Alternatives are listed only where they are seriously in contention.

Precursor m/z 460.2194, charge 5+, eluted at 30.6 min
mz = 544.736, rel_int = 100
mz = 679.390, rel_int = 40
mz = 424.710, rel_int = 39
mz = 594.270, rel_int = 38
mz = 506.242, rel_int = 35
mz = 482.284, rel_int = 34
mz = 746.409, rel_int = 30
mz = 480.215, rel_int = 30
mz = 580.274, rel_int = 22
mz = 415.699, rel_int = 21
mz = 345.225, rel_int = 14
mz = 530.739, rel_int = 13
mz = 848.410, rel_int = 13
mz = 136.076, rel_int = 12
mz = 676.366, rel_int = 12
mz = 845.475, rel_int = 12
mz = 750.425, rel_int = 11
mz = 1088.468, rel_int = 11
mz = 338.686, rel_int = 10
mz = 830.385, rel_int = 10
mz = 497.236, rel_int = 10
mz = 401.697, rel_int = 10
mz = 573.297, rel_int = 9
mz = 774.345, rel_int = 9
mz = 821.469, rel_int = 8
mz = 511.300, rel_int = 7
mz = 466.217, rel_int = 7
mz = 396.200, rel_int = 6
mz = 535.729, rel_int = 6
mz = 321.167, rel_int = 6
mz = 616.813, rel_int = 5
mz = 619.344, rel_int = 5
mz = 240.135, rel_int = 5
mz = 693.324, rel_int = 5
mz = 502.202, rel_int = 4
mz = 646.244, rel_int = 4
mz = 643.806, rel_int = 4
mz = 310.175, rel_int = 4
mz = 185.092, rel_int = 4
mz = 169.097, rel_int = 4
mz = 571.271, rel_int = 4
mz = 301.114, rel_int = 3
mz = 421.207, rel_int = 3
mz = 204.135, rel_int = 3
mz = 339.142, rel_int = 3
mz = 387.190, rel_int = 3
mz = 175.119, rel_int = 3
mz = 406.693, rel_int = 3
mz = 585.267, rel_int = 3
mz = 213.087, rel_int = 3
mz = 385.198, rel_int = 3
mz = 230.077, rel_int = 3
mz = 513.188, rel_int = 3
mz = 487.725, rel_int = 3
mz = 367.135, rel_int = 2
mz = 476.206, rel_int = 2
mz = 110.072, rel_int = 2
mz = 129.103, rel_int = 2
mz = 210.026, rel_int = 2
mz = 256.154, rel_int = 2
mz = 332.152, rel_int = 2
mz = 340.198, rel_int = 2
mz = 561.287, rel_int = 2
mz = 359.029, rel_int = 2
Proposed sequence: GGAEKYSHEEVVYGDGHHGLR
Chance of being right: 99%
Mods: none
Molecular formula: C99H145N31O33
Theoretical neutral mass: 2296.0621 Da
Bonds covered: 13 of 20
Protein match: Uncharacterized protein (CHLRE_07g349350v5, A8IU42)
Location: 27-47
Organism: Chlamydomonas reinhardtii
Neutral mass: 2296.061 Da
Order taken from the database: G1-S7, G19-L20
Explained peaks:
| m/z | ion |
|---|---|
| 175.119 | y1 |
| 345.225 | y3 |
| 482.284 | y4 |
| 619.344 | y5 |
| 310.175 | y5^2+ |
| 676.366 | y6 |
| 338.686 | y6^2+ |
| 396.200 | y7^2+ |
| 848.410 | y8 |
| 424.710 | y8^2+ |
| 506.242 | y9^2+ |
| 693.324 | b7 |
| 830.385 | b8 |
| 415.699 | b8^2+ |
| 480.215 | b9^2+ |
| 1088.468 | b10 |
| 544.736 | b10^2+ |
| 594.270 | b11^2+ |
| 643.806 | b12^2+ |
| 497.236 | y9-18^2+ |
| 406.693 | b8-18^2+ |
| 535.729 | b10-18^2+ |
| 585.267 | b11-18^2+ |
| 230.077 | GDG internal |
| 367.135 | GDGH internal |
| 421.207 | EKY internal |
| 110.072 | imm. H |
| 136.076 | imm. Y |

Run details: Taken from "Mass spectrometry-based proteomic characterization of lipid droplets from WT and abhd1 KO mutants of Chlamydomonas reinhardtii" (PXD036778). The sample is from Chlamydomonas reinhardtii. Digestion protease: trypsin. What were the spectra measured on? Q Exactive HF.